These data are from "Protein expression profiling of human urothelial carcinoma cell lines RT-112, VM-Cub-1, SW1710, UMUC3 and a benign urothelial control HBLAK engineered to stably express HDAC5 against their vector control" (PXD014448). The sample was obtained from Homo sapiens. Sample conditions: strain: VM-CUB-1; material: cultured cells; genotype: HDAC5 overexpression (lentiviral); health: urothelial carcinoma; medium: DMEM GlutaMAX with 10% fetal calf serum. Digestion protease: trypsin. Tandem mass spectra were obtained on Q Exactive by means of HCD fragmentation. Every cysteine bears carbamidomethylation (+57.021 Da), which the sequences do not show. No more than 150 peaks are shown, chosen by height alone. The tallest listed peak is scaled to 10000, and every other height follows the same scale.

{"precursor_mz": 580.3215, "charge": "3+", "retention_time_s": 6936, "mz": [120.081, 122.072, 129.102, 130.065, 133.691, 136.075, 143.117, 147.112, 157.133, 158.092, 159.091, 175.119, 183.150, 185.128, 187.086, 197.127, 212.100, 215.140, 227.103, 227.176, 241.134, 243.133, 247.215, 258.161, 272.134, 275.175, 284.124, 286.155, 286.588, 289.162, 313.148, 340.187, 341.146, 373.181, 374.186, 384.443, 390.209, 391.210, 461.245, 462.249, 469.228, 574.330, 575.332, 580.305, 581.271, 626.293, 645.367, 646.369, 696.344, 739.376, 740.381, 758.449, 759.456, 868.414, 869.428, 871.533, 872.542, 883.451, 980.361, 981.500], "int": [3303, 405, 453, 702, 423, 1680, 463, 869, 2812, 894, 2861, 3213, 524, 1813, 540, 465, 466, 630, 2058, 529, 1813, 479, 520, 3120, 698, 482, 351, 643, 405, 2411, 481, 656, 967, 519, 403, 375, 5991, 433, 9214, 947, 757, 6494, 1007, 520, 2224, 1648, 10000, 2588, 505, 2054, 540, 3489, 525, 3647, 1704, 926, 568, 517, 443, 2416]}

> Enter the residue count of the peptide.
Length: 17 residues.

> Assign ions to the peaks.
* 175.119 = y1
* 289.162 = y3
* 390.209 = y4
* 461.245 = y5
* 574.330 = y6
* 645.367 = y7
* 758.449 = y8
* 871.533 = y9
* 286.155 = b2
* 626.293 = b6
* 739.376 = b7
* 868.414 = b8
* 981.500 = b9
* 158.092 = y1-NH3
* 272.134 = y3-NH3
* 373.181 = y4-NH3
* 258.161 = a2
* 157.133 = int. IA-CO
* 185.128 = int. IA
* 215.140 = int. EI-CO
* 227.103 = int. PE
* 227.176 = int. LI
* 243.133 = int. EI
* 284.124 = int. GPE
* 340.187 = int. PEI
* 341.146 = int. GGPE
* 469.228 = int. PEIE
* 159.091 = imm W
* 391.210 = y4 13C
* 462.249 = y5 13C
* 575.332 = y6 13C
* 646.369 = y7 13C
* 740.381 = b7 13C
* 759.456 = y8 13C
* 872.542 = y9 13C

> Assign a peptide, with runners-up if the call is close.
WVGGPEIELIAIATGGR (0.99)